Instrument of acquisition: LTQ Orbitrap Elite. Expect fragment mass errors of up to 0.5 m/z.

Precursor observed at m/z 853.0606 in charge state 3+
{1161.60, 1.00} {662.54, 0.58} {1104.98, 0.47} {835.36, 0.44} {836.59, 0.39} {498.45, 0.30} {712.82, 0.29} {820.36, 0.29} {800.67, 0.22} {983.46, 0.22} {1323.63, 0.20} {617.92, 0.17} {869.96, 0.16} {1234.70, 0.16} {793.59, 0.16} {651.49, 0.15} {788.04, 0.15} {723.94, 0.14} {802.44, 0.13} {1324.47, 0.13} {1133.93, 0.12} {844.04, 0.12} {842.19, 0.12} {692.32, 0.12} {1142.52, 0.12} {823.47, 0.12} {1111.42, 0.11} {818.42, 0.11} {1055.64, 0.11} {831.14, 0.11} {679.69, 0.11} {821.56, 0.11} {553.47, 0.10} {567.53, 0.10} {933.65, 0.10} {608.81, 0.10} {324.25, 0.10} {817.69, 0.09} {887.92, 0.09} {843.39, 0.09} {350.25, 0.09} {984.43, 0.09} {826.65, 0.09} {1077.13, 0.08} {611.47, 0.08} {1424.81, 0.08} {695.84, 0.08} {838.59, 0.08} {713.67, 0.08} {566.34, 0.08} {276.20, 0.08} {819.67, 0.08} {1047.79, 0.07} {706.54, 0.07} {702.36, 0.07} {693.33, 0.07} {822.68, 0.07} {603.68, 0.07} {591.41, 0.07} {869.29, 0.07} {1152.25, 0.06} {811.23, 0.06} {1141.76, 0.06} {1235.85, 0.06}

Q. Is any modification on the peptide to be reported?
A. Yes, the peptide carries carbamidomethylation on C15.

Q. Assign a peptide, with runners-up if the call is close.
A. VHLVNKEPSETPDQC(+57.02)MTADETR [almost certain]

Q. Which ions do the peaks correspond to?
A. 276.20 = y2, 350.25 = b3, 567.53 = b10^2+, 591.41 = y5, 617.92 = b11^2+, 662.54 = y11^2+, 692.32 = y6, 693.33 = y6 M+1, 712.82 = y12^2+, 723.94 = b13^2+, 788.04 = b14^2+, 802.44 = b7-H2O, 823.47 = y7, 869.29 = y15^2+, 933.65 = b16^2+, 983.46 = y8, 984.43 = y8 M+1, 1077.13 = b19^2+, 1111.42 = y9, 1141.76 = b20^2+, 1152.25 = y20-H2O^2+, 1234.70 = b11, 1235.85 = b11 M+1, 1323.63 = y11, 1324.47 = y11 M+1

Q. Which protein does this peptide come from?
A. CD44 antigen (Cd44, P15379), residues 746 to 767.